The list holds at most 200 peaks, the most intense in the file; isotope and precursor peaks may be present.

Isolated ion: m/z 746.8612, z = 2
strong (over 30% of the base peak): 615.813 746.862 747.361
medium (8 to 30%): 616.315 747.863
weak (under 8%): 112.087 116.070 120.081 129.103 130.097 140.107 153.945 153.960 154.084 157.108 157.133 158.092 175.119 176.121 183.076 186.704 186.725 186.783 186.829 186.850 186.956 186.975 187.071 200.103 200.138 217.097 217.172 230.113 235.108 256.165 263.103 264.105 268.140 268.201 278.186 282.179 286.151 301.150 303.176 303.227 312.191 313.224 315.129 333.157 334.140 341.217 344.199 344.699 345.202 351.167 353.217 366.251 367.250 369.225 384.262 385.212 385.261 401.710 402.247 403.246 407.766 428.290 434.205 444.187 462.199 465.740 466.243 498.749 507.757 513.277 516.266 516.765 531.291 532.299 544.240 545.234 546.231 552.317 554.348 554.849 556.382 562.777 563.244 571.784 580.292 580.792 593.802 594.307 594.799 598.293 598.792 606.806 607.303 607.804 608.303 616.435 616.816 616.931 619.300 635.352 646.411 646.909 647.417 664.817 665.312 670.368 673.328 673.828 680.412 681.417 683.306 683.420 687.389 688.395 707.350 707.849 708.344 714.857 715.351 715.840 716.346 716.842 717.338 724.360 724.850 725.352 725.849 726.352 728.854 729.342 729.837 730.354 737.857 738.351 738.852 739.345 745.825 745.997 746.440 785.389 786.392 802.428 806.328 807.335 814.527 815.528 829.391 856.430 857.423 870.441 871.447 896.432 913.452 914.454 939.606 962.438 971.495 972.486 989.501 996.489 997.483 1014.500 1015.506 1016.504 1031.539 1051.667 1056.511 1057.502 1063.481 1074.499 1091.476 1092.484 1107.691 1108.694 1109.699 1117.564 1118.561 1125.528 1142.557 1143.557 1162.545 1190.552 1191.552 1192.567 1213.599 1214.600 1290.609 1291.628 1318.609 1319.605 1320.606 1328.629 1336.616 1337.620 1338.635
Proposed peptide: FDAQTGADREVQR
Confidence: 0.99
Lower-ranked matches: none close
Monoisotopic mass: 1491.7066 Da | Matched intensity: 84% | Bond coverage: 11 of 12 | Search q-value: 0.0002 | From protein: 26S proteasome regulatory subunit 6B (PSMC4, P43686) | Protein positions: 275-287 | Stretches of unproven order: G6-A7
What each peak is: y1 +R at 175.119 | y2 +Q at 303.176 | y3 +V at 402.247 | y4 +E at 531.291 | y5 +R at 687.389 | y6(2+) +D at 401.710 | y8(2+) +GA at 465.740 | y9(2+) +T at 516.266 | y10(2+) +Q at 580.292 | y11(2+) +A at 615.813 | y12(2+) +D at 673.328 | b2 +FD at 263.103 | b3 +A at 334.140 | b4 +Q at 462.199 | b5 +T at 563.244 | b8 +GAD at 806.328 | b9 +R at 962.438 | b10 +E at 1091.476 | b11 +V at 1190.552 | b12 +Q at 1318.609 | y1-H2O at 157.108 | y1-NH3 at 158.092 | y2-NH3 at 286.151 | y4-H2O at 513.277 | y5-NH3 at 670.368 | y6-NH3 at 785.389 | y7-NH3 at 856.430 | y8-NH3 at 913.452 | y9-NH3 at 1014.500 | y9-NH3(2+) at 507.757 | y10-NH3 at 1142.557 | y10-NH3(2+) at 571.784 | y11-NH3 at 1213.599 | y11-H2O(2+) at 606.806 | y11-NH3(2+) at 607.303 | y12-NH3 at 1328.629 | y12-NH3(2+) at 664.817 | b4-H2O at 444.187 | b5-H2O at 545.234 | a2 at 235.108 | a4 at 434.205 | a10 at 1063.481 | a11 at 1162.545 | a12 at 1290.609 | parent-H2O(2+) at 737.857 | parent-NH3(2+) at 738.351 | parent(2+) at 746.862 | internal-DA at 187.071 | internal-AQ at 200.103 | internal-QT at 230.113 | internal-AQT at 301.150 | internal-DAQ at 315.129 | imm(R-NH3) at 112.087 | imm(F) at 120.081 | y1+i at 176.121 | b2+i at 264.105 | y8(2+)+i at 466.243 | y9(2+)+i at 516.765 | y4+i at 532.299 | y10(2+)+i at 580.792 | y11-NH3(2+)+i at 607.804 | y11-NH3(2+)+2i at 608.303 | y11(2+)+i at 616.315 | y11(2+)+2i at 616.816 | y12-NH3(2+)+i at 665.312 | y12(2+)+i at 673.828 | y5+i at 688.395 | parent-NH3(2+)+i at 738.852 | parent(2+)+i at 747.361 | parent(2+)+2i at 747.863 | y6-NH3+i at 786.392 | b8+i at 807.335 | y8-NH3+i at 914.454 | y9-NH3+i at 1015.506 | y9-NH3+2i at 1016.504 | b10+i at 1092.484 | y10-NH3+i at 1143.557 | b11+i at 1191.552 | y11-NH3+i at 1214.600 | b12+i at 1319.605 | b12+2i at 1320.606

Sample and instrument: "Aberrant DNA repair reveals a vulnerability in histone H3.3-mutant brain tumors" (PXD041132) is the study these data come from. Material from Homo sapiens was analysed. Sample conditions: strain: U2OS; material: cells (histone gel bands from total extract). Proteolytic enzyme: trypsin. Mass spectrometer: Q Exactive HF. Fragmentation method: HCD.